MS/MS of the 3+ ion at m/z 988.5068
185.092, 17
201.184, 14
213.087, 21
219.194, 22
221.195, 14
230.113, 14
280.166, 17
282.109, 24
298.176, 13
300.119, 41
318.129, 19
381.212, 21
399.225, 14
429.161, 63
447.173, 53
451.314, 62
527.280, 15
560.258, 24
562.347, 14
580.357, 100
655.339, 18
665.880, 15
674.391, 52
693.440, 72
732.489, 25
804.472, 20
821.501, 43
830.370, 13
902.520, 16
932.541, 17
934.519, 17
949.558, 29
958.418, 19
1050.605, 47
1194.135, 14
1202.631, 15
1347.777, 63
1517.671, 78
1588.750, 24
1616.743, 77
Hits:
1) [Acetyl]-STSEIQQDTAREEVPSLTQQIEK[iTRAQ8plex]	firm, 99%
Formula: C117[13C]7H207N34[15N]O48; Share of listed intensity explained: 85%; Backbone bonds with an ion: 11 of 22; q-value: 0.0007; From protein: G protein beta subunit (PHATRDRAFT_21897, B7G4U5); Position in protein: 2-24; Taxon: Phaeodactylum tricornutum; Measured neutral mass: 2962.499 Da; Stretches of unproven order: S1-S3, Q6-E13, P15-L17
Marked peaks: internal PS (185.092); b2-H2O (213.087); internal TQ (230.113); internal PSL-H2O (280.166); internal PSL (298.176); b3-H2O (300.119); b3 (318.129); internal PSLT (399.225); b4-H2O (429.161); b4 (447.173); y1 (451.314); internal PSLTQ (527.280); b5 (560.258); y2-H2O (562.347); y2 (580.357); internal PSLTQQ (655.339); y9-NH3²⁺ (665.880); y9²⁺ (674.391); y3 (693.440); y4-NH3 (804.472); y4 (821.501); y5-NH3 (932.541); y5 (949.558); y6 (1050.605); y18-NH3²⁺ (1194.135); y18²⁺ (1202.631); y9 (1347.777); b13 (1517.671); a14 (1588.750); b14 (1616.743)

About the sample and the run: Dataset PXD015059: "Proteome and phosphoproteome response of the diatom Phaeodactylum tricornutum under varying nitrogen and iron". Sample: Phaeodactylum tricornutum. Sample conditions: material: cells. Digested with trypsin. MS instrument: LTQ Orbitrap Velos.